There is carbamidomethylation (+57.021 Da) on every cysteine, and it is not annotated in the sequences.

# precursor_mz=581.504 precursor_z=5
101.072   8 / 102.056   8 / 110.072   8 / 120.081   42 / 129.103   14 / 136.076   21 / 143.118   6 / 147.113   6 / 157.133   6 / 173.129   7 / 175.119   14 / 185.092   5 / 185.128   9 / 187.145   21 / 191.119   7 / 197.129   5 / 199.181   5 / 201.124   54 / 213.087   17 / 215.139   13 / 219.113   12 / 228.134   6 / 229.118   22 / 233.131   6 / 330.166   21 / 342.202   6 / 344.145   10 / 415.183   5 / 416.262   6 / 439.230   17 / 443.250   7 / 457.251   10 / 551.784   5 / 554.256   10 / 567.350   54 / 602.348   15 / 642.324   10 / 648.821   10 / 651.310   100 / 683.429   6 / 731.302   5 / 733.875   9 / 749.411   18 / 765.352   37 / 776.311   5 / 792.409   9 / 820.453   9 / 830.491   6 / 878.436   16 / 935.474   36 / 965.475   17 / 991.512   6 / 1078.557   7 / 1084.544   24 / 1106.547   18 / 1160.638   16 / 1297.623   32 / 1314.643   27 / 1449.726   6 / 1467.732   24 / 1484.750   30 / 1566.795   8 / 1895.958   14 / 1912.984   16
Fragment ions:
101.072 a1+
102.056 immonium E
110.072 immonium H
136.076 immonium Y
173.129 int. VT-CO
175.119 y1+
185.092 int. PD-CO
187.145 int. LT-CO
197.129 int. LT-H2O
201.124 int. VT
213.087 int. PD
215.139 int. LT
228.134 int. IN
229.118 int. DL
330.166 int. TID
342.202 int. DLL
439.230 y3+
443.250 int. DLLT
551.784 b9++
554.256 y4+
648.821 b11-H2O++
651.310 y5+
733.875 b13-H2O++
765.352 y6+
792.409 b14++
878.436 y7+
991.512 y8+
1084.544 b9-H2O+
1106.547 y9+
1297.623 b11-NH3+
1314.643 b11+
1467.732 b13-NH3+
1484.750 b13+
1566.795 b14-NH3+
1895.958 b17-NH3+
1912.984 b17+
Ranked matches:
1. QHKHDLLTEPDLGVTIDLINPDTYR | 99%
Mods: none | Elemental formula: C128H203N35O42 | Calculated monoisotopic mass: 2902.4825 Da | Share of listed intensity explained: 65% | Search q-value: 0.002 | From protein: RNA polymerase II-associated factor 1 homolog (PAF1, A0A8V0XVQ2) | Stretches of unproven order: Q1-E9, P10-D11, L12-G13, T15-I16, T23-Y24

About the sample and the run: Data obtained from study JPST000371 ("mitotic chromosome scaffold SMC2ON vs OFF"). Sample organism: Gallus gallus. Recorded for this sample: material: mitotic chromosome scaffold; silac mix: SMC2 on versus SMC2 off. The peptides result from digestion with trypsin. MS instrument: LTQ Orbitrap Velos.